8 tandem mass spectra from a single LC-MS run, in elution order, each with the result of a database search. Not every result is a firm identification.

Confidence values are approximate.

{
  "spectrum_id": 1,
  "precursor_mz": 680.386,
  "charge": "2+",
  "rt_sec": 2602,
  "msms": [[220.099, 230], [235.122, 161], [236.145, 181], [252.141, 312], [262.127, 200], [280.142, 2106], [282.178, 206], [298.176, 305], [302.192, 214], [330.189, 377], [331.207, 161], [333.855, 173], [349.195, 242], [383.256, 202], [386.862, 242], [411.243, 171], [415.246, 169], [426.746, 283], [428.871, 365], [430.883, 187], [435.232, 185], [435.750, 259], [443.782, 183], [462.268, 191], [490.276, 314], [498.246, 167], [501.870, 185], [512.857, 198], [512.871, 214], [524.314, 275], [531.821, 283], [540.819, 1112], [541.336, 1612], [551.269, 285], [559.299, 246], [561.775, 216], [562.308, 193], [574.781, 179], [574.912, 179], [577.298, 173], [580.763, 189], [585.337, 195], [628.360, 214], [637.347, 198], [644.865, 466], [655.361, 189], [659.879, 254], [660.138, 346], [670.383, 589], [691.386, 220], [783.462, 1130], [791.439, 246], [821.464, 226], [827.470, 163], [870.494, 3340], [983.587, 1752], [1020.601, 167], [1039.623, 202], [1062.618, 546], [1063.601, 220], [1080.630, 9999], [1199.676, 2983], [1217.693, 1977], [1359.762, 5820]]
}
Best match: AAHPLSIEPIGVR, 99%
Formula: C61H102N18O17 | Backbone bonds with an ion: 9 of 12 | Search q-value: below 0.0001 | Precursor neutral mass: 1358.757 Da
Ion assignments: 252.141: a3, 262.127: b3-H2O, 280.142: b3, 331.207: y3, 426.746: y8-H2O 2+, 435.232: internal-HPLS, 435.750: y8 2+, 490.276: b5, 524.314: y5-NH3, 531.821: y10-H2O 2+, 540.819: y10 2+, 541.336: y5, 559.299: b6-H2O, 577.298: b6, 637.347: internal-PLSIEP, 644.865: y12 2+, 670.383: y6, 783.462: y7, 870.494: y8, 983.587: y9, 1062.618: y10-H2O, 1063.601: y10-NH3, 1080.630: y10, 1199.676: y11-H2O, 1217.693: y11, 1359.762: prec

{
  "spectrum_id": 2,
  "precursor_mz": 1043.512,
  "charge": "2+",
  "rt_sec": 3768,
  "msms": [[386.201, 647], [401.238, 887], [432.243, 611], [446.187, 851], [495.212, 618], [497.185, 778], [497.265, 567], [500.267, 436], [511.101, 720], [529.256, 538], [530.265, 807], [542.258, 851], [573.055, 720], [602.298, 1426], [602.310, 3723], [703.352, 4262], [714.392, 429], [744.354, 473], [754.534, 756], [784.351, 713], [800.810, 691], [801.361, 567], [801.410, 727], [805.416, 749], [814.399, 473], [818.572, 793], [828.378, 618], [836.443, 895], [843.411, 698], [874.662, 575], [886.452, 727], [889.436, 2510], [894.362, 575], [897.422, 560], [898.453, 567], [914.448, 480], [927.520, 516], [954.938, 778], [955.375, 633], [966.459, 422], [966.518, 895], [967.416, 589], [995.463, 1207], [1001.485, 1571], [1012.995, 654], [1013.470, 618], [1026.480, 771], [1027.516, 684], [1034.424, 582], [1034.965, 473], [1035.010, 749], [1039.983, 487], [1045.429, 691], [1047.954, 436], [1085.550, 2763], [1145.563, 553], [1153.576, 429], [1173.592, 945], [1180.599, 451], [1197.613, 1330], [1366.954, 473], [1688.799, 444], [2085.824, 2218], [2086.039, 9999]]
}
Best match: TTVVNDNGLSPVWTPTQEK, 90%
Formula: C91H144N24O32 | Backbone bonds with an ion: 8 of 18 | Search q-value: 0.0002 | Precursor neutral mass: 2085.009 Da
Ion assignments: 386.201: y3-H2O, 401.238: b4, 497.265: b5-H2O, 602.310: y5, 703.352: y6, 744.354: b7, 784.351: b8-NH3, 801.361: b8, 843.411: y15 2+, 886.452: a9, 889.436: y7, 897.422: b9-NH3, 914.448: b9, 1001.485: b10, 1035.010: prec-NH3 2+, 1085.550: y9, 1180.599: b12-NH3, 1197.613: b12, 2086.039: prec

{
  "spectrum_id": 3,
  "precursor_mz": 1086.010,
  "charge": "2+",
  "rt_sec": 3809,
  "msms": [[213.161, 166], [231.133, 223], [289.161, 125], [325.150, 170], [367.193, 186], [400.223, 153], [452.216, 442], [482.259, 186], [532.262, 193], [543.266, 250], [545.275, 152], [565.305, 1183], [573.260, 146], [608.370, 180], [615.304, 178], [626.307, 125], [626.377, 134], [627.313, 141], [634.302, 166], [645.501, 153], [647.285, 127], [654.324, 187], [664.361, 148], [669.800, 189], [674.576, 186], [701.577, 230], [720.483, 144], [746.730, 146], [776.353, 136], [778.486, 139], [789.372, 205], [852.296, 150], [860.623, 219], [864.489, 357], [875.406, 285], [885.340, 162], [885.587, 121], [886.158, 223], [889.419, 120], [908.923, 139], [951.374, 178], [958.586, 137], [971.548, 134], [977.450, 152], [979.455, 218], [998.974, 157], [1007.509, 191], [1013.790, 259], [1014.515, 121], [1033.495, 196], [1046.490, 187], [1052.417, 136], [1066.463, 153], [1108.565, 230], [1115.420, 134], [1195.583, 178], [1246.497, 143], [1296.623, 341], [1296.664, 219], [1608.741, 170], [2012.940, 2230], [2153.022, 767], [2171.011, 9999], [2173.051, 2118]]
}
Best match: SAPSLSTC[Carbamidomethyl]ATSEDSLVLYNR, 90%
Formula: C90H147N25O35S | Backbone bonds with an ion: 10 of 19 | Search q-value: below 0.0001 | Precursor neutral mass: 2170.005 Da
Ion assignments: 289.161: y2, 325.150: b4-H2O, 452.216: y3, 543.266: b6, 565.305: y4, 626.307: b7-H2O, 664.361: y5, 864.489: y7, 875.406: b9, 1033.495: y19-H2O 2+, 1108.565: y9, 1195.583: y10, 1296.623: y11, 2012.940: y18, 2171.011: prec

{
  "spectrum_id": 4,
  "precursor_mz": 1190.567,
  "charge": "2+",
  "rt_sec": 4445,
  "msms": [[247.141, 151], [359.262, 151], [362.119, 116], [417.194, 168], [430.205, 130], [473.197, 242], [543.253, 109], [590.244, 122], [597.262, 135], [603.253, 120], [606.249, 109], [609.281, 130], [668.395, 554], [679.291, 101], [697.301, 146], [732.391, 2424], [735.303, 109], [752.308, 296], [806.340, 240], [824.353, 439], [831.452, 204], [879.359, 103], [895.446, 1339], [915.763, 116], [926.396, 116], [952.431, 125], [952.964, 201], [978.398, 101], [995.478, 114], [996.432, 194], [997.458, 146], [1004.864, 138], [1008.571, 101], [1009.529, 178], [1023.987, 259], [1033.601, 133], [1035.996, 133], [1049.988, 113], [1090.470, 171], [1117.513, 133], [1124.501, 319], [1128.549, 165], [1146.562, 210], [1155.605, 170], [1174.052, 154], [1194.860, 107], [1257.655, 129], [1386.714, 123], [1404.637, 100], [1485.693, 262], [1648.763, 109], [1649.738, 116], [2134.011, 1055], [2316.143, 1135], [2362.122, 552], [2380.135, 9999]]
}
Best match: FVSGSM[Oxidation]AGATAQTFIYPM[Oxidation]EVLK, 90%
Formula: C107H166N24O33S2 | Backbone bonds with an ion: 10 of 21 | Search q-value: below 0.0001 | Precursor neutral mass: 2379.119 Da
Ion assignments: 247.141: b2, 359.262: y3, 668.395: y6-CH4SO, 732.391: y6, 735.303: b8-H2O, 806.340: b9-H2O, 824.353: b9, 831.452: y7-CH4SO, 895.446: y7, 995.478: y18 2+, 996.432: b11, 1023.987: y19 2+, 1124.501: b12, 1155.605: y9, 1485.693: b15, 1648.763: b16, 2134.011: y20, 2380.135: prec

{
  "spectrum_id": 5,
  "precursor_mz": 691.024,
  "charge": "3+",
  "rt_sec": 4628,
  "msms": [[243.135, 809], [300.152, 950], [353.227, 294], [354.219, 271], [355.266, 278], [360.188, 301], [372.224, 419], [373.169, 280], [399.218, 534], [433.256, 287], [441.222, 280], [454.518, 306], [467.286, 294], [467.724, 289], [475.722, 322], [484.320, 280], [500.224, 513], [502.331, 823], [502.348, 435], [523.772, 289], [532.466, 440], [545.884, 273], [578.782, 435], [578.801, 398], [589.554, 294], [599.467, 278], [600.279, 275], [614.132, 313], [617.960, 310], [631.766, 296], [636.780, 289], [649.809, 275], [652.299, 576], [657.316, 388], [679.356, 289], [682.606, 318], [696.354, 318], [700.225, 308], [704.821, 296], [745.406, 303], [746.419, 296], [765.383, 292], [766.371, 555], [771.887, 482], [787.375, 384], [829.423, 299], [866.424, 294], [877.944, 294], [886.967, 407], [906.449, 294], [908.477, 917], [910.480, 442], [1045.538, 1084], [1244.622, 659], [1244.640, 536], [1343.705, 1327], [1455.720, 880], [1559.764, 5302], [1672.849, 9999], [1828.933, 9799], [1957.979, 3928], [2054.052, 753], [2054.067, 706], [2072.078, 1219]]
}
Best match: LEGVLSEVAQHYQDTLIR, 99%
Formula: C91H147N25O30 | Backbone bonds with an ion: 11 of 17 | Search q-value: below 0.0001 | Precursor neutral mass: 2070.050 Da
Ion assignments: 243.135: b2, 300.152: b3, 399.218: b4, 484.320: y4-H2O, 500.224: internal-AQHY, 502.331: y4, 578.782: y9-NH3 2+, 745.406: y6, 771.887: y13-NH3 2+, 877.944: y15-NH3 2+, 906.449: y16-NH3 2+, 908.477: y7, 1045.538: y8, 1244.640: y10, 1343.705: y11, 1455.720: y12-NH3, 1559.764: y13, 1672.849: y14, 1828.933: y16, 1957.979: y17

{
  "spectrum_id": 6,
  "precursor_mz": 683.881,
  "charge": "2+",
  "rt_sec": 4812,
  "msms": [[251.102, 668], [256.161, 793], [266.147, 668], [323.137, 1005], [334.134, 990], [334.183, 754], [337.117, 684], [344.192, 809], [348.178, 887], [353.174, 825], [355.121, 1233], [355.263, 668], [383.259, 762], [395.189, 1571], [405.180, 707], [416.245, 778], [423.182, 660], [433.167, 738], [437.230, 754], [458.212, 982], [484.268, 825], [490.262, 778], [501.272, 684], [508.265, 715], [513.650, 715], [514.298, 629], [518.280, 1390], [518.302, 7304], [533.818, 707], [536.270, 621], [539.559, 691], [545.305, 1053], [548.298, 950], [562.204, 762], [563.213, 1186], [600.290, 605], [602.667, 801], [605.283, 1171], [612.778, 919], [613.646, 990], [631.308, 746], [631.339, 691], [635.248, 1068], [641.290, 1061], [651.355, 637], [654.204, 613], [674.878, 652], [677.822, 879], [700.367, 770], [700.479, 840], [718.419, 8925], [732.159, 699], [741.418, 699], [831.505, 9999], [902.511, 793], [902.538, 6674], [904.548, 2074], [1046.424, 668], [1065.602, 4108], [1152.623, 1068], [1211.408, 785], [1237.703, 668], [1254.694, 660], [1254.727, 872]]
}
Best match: LTSYALSIPFVR, 99%
Formula: C65H103N15O17 | Backbone bonds with an ion: 6 of 11 | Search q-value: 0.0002 | Precursor neutral mass: 1365.747 Da
Ion assignments: 251.102: internal-SY, 344.192: internal-PFV, 423.182: internal-TSYA, 501.272: y4-NH3, 518.302: y4, 536.270: b5, 631.339: b6-H2O, 674.878: prec-H2O 2+, 718.419: y6, 831.505: y7, 902.538: y8, 1065.602: y9, 1152.623: y10

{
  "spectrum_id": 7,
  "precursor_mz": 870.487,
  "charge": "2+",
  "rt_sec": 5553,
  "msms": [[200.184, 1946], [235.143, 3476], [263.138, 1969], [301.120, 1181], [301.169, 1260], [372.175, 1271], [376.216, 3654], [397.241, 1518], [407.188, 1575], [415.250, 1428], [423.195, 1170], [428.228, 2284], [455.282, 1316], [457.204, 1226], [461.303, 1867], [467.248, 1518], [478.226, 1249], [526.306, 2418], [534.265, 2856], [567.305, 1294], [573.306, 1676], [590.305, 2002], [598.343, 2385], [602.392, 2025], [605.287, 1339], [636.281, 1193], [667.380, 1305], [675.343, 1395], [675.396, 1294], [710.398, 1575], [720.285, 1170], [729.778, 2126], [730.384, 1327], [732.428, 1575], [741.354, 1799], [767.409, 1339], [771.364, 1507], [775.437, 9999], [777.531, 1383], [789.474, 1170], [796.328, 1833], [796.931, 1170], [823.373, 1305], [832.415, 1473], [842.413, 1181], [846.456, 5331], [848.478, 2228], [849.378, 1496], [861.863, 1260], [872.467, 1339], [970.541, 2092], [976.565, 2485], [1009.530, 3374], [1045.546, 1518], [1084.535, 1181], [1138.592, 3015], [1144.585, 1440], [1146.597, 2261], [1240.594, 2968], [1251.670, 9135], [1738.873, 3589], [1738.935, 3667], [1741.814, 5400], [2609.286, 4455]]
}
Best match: VYLILEYAPLGAVYR, 90%
Formula: C85H130N18O21 | Backbone bonds with an ion: 6 of 14 | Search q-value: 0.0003 | Precursor neutral mass: 1738.959 Da
Ion assignments: 235.143: a2, 263.138: b2, 376.216: b3, 602.392: b5, 775.437: y7, 1009.530: y9, 1138.592: y10, 1251.670: y11

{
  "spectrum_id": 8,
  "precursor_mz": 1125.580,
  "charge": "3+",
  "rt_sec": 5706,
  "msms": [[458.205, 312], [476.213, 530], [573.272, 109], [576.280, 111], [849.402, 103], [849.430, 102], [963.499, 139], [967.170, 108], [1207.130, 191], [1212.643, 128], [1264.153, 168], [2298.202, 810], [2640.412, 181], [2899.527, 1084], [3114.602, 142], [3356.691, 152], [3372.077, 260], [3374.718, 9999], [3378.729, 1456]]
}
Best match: M[Oxidation]LSQPYLLDPSITLGQYVQPHGVSVVDFVR, 60%
Precursor neutral mass: 3373.718 Da
Ion assignments: 458.205: b4-H2O, 476.213: b4, 573.272: b5, 849.430: b7, 1207.130: y22 2+, 2298.202: y21, 2899.527: y26, 3114.602: y28, 3374.718: prec

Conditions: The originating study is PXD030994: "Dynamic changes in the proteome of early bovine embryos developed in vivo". Derived from Bos taurus. Sample conditions: strain: Holstein (donor dams); material: pooled embryos; setting: developed in vivo; time: 8-12 cell stage. The protease used was trypsin. MS/MS acquired on timsTOF Pro.